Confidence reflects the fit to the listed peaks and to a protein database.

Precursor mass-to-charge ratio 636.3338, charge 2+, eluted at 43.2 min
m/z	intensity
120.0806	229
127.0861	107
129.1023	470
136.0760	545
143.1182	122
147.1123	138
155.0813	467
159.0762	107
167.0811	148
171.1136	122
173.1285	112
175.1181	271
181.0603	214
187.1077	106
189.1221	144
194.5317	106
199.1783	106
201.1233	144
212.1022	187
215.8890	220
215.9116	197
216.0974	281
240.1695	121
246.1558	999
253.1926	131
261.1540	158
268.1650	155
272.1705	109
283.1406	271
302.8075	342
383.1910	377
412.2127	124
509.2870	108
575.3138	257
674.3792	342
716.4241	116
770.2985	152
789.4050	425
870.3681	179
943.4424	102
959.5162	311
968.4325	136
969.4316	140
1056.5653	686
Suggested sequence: SQPGIDVTLDAR
Match confidence: 99%
Other possibilities: none in contention
Elemental formula: C53H90N16O20; Error: +1.0 ppm; Protein match: C-type lysozyme inhibitor domain-containing protein (AFUA_3G03040, Q4WF89); Location: 89-100; Termini: one end was not made by the enzyme; Order taken from the database: S1-Q2, G4-I5, T8-D10
Interpreted peaks: 175.1181 [y1], 246.1558 [y2], 575.3138 [y5], 674.3792 [y6], 789.4050 [y7], 959.5162 [y9], 1056.5653 [y10], 216.0974 [b2], 268.1650 [internal-PGI], 283.1406 [internal-QPG], 383.1910 [internal-PGID]

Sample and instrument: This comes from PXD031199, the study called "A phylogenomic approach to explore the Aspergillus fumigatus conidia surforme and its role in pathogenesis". Conditions of this sample: material: conidial surface peptides (trypsin shaving); medium: potato dextrose agar. Cleaved with trypsin. The mass spectrometer used for acquisition was Q Exactive HF.